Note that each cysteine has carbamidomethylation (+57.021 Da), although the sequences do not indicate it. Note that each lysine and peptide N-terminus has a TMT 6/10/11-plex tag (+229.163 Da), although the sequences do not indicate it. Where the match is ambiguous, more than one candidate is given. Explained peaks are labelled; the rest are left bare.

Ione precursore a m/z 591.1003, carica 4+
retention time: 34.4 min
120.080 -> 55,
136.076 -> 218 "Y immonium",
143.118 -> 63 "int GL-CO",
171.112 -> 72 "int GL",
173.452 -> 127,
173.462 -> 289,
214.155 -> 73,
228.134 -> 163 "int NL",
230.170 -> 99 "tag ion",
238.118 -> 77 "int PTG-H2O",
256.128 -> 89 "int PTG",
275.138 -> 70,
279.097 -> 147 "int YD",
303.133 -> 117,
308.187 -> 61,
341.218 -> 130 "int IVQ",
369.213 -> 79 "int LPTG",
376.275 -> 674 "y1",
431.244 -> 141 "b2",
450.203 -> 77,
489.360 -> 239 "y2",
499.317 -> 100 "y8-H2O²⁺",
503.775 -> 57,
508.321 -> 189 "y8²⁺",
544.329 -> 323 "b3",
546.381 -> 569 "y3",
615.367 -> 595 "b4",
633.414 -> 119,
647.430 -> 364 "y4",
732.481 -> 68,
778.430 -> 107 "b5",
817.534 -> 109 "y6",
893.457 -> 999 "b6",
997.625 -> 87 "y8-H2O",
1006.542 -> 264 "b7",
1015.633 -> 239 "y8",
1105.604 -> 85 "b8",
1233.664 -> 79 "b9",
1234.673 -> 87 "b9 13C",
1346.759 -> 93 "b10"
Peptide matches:
1. SNLAYDIVQLPTGLTGIK [very high]
PTMs: only the fixed ones; Molecular formula: C102[13C]8H183N23[15N]2O31; Calculated mass: 2360.3721 Da; Cleavages seen: 14 of 17; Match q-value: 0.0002; Measured neutral mass: 2360.372 Da; Residues the ladder does not order: S1-N2, P11-T12, G13-L14

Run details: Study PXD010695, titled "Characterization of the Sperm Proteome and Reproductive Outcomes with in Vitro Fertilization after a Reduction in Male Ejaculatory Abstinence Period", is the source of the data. In terms of species, the sample is from Homo sapiens. The sample: material: sperm from semen; clinical group: normal. enzyme=trypsin. Note that the data were acquired on Orbitrap Fusion with HCD fragmentation.